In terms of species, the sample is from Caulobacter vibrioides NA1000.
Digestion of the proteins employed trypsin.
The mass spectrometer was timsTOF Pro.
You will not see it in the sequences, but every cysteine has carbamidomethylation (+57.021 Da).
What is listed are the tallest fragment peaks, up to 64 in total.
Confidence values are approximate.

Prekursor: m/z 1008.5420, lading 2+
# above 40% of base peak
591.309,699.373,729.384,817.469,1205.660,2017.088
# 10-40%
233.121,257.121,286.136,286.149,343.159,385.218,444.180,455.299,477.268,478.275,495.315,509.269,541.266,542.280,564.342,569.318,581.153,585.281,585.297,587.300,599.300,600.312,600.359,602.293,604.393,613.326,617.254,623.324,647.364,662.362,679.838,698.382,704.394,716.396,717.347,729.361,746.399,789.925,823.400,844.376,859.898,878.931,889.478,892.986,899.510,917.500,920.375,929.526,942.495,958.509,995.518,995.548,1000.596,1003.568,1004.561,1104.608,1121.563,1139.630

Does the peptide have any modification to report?
No, none to report.

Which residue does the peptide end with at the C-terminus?
Lysine, i.e. K.

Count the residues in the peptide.
19 residues.

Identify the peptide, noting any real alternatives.
ALIEDGVLTTWLLNTSAAK (good, 90%)

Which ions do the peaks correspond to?
477.268 y5
542.280 b5
591.309 y6
599.300 b6
698.382 b7
704.394 y7
817.469 y8
995.548 b10-H2O
1003.568 y9
1104.608 y10
1205.660 y11

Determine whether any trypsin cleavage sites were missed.
None.